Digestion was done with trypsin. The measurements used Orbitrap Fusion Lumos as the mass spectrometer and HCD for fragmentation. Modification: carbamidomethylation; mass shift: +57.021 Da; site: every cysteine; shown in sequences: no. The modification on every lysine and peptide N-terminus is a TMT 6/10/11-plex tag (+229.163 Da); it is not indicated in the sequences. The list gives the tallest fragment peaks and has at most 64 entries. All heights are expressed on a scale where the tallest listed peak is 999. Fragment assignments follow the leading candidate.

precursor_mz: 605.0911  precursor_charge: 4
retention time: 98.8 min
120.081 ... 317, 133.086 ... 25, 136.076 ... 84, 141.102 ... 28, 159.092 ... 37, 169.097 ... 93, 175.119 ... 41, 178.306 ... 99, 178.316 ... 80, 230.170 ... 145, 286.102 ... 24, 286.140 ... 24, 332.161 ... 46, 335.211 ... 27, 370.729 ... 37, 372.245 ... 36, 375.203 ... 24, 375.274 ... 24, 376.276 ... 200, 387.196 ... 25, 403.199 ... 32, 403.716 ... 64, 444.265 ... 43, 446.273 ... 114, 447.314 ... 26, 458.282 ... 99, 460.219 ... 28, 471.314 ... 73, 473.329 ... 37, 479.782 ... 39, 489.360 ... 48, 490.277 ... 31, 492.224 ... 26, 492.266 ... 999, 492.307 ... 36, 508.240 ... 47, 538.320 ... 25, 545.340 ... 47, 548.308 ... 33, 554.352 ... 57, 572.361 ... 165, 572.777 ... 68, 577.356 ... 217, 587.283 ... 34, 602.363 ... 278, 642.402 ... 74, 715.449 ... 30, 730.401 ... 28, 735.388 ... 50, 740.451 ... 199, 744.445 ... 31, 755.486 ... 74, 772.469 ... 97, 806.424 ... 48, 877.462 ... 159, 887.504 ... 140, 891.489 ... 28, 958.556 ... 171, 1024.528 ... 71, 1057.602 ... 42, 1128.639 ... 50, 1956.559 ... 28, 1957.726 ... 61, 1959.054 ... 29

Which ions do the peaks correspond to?
y1 175.119 | y4 446.273 | y5 545.340 | y6 602.363 | y7 715.449 | y8 772.469 | y11 1057.602 | y12 1128.639 | y15 2+ 730.401 | b2 372.245 | b3 471.314 | b4 572.361 | b6 740.451 | b8 958.556 | b4-H2O 554.352 | internal GIN(+0.98) 286.140 | internal PAY 332.161 | internal APAY 403.199 | internal PAYAG 460.219 | immonium F 120.081 | immonium Y 136.076 | intact tag 230.170

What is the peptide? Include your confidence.
AAVTPAFAPAYAGIN(+0.98)GLGVSLAR
Chance of being right: 0.95

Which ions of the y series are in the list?
y1, y4, y5, y6, y7, y8, y11, y12 and y15.

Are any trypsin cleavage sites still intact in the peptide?
Missed sites: 0.

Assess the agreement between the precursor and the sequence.
That is an error of +1.5 ppm, since the calculated m/z is 605.0902.